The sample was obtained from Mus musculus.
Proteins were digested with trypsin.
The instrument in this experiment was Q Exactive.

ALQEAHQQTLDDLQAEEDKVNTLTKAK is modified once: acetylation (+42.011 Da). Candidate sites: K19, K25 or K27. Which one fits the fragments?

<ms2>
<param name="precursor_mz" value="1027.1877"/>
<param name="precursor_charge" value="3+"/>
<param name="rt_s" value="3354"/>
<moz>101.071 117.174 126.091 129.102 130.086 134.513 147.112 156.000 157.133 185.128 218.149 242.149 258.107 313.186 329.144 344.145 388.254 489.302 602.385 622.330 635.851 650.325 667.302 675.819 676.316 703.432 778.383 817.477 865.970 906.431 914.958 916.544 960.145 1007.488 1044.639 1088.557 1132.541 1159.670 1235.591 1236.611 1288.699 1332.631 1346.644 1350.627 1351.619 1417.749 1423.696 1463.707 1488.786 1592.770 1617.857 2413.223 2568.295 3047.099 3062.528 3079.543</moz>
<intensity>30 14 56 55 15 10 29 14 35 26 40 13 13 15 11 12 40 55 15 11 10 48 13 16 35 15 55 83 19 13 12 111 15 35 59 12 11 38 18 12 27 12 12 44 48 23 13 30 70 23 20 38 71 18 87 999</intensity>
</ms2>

The position is K25, as in ALQEAHQQTLDDLQAEEDKVNTLTK(+42.01)AK. The observation of y1 at 147.112 and y2 at 218.149 is consistent with K25 and inconsistent with K27. Take y4 at 489.302, y7 at 817.477 and y8 at 916.544: this evidence fits K25 and not K19.

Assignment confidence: high
Marked peaks: 3079.54 is parent, 916.54 is y8, 817.48 is y7, 1488.79 is y13, 1044.64 is y9, 126.09 is K(ac)-NH3 immonium, 129.10 is y1-H2O, 778.38 is b7, 489.30 is y4, 650.33 is b6, 1351.62 is b12 13C, 1350.63 is b12, 218.15 is y2, 388.25 is y3, 2413.22 is y21-NH3, 1159.67 is y10, 157.13 is a2, 1007.49 is b9, 101.07 is Q immonium, 1463.71 is b13, 147.11 is y1, 1288.70 is y11, 185.13 is b2, 1417.75 is y12, 1235.59 is b11, 675.82 is b12^2, 130.09 is y1-NH3, 703.43 is y6, 313.19 is b3, 602.39 is y5, 667.30 is b12-NH3^2, 1346.64 is b24^2, 344.15 is LDD internal, 329.14 is QEA internal, 622.33 is a6, 635.85 is y11-H2O^2